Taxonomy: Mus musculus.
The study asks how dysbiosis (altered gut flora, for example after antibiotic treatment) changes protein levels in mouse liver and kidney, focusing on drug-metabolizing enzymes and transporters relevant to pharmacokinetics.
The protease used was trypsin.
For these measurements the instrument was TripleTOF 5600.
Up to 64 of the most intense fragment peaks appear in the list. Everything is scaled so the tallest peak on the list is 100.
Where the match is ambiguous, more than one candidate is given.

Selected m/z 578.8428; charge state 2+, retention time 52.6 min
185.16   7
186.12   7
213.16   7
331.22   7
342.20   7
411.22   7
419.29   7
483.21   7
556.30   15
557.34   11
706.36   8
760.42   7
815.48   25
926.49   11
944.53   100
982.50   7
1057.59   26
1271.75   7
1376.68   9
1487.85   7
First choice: VLEEELLALK (60%)
Observed mass: 1155.671 Da
Marked peaks: 944.53: y8 | 815.48: y7 | 342.20: b3